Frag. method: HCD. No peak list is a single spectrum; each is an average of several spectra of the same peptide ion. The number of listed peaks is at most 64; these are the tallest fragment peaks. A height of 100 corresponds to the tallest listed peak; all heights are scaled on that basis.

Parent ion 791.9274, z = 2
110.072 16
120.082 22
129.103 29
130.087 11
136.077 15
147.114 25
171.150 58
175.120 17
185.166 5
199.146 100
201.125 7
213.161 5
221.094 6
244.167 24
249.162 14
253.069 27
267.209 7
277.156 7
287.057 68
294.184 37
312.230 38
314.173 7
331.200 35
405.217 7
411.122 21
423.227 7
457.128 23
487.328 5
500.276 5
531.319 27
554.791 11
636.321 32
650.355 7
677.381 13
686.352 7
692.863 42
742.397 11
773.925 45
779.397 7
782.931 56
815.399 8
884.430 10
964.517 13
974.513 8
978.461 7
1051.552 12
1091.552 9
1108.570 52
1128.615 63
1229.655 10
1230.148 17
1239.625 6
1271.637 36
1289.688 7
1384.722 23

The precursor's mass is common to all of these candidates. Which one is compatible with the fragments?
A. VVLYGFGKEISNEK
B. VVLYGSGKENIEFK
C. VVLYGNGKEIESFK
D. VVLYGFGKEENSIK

B; VVLYGSGKENIEFK. Ion matches (b and y): 11 for A, 17 for B, 13 for C and 11 for D.

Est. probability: 0.99
Fragment annotation: immonium F (120.082), y1-H2O (129.103), y1-NH3 (130.087), immonium Y (136.077), y1 (147.114), a2 (171.150), int. VL-CO (185.166), b2 (199.146), int. VL (213.161), int. YG (221.094), y2-NH3 (277.156), y2 (294.184), b3 (312.230), y3-H2O (405.217), y3 (423.227), y10(2+) (554.791), y11(2+) (636.321), y5 (650.355), y12(2+) (692.863), y13(2+) (742.397), y6 (779.397), parent-H2O(2+) (782.931), y8 (964.517), y9 (1051.552), y10-NH3 (1091.552), y10 (1108.570), y11 (1271.637), b12 (1289.688), y12 (1384.722)